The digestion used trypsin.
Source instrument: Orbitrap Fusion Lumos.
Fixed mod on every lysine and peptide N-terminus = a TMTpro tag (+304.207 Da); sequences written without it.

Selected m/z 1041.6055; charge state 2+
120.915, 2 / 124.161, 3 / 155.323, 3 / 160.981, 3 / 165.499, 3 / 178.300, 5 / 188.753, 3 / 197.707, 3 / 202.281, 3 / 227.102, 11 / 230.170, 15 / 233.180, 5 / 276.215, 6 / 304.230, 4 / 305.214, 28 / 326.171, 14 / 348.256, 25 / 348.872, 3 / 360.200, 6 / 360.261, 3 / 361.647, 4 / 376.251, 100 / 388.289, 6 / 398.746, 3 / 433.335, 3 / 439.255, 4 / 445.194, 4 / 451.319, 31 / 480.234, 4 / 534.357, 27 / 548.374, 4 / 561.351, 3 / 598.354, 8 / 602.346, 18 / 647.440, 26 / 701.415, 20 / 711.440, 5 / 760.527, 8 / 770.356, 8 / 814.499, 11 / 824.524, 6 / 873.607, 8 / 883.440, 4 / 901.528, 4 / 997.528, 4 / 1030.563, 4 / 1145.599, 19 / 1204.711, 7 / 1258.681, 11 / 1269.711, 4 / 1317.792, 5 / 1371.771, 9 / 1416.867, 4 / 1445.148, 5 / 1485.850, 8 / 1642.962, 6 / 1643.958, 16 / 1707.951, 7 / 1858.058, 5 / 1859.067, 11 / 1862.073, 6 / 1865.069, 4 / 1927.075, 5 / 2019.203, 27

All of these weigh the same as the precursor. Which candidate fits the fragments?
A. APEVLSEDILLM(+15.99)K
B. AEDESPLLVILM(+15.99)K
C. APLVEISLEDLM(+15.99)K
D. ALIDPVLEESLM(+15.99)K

Pick A, APEVLSEDILLM(+15.99)K. Matches (b and y ions) = 13 for A, 7 for B, 6 for C and 6 for D.

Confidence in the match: 99%
Peak identities: 376.251 = b1, 451.319 = y1, 305.214 = intact tag, 534.357 = y2-CH4SO, 647.440 = y3-CH4SO, 348.256 = a1, 701.415 = b4, 1145.599 = b8, 602.346 = b3, 326.171 = PEV internal, 227.102 = PE internal, 1258.681 = b9, 814.499 = b5, 1371.771 = b10, 598.354 = y2, 760.527 = y4-CH4SO, 873.607 = y5-CH4SO, 1204.711 = y8-CH4SO, 1642.962 = y12-CH4SO, 824.524 = y4, 711.440 = y3, 1317.792 = y9-CH4SO, 1030.563 = b7, 439.255 = PEVL internal, 445.194 = LSED internal, 1416.867 = y10-CH4SO, 901.528 = b6